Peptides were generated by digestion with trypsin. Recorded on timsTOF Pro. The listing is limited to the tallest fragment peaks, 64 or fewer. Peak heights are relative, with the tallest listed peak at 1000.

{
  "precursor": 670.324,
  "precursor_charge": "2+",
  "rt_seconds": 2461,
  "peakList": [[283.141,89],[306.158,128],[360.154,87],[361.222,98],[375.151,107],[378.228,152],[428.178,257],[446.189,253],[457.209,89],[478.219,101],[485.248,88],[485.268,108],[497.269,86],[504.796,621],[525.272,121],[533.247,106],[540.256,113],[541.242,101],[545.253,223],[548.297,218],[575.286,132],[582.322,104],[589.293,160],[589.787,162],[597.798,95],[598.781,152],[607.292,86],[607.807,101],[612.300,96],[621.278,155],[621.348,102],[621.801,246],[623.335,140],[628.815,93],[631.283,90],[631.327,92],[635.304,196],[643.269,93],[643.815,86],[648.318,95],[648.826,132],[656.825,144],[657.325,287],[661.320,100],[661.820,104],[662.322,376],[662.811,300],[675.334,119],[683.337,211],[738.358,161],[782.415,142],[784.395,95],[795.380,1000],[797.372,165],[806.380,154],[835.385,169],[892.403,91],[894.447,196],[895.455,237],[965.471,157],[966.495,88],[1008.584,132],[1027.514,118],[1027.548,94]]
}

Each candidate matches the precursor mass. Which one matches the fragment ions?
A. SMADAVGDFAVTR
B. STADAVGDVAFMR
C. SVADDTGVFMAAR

B fits best.

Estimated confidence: very strong, 99%
Identified fragments:
- y2, 306.158
- y5, 623.335
- y6, 738.358
- y7, 795.380
- y8, 894.447
- y9, 965.471
- b4, 375.151
- b5, 446.189
- b6, 545.253
- b5-H2O, 428.178
- parent-H2O 2+, 661.320
- parent-H2O 2+ isotope, 661.820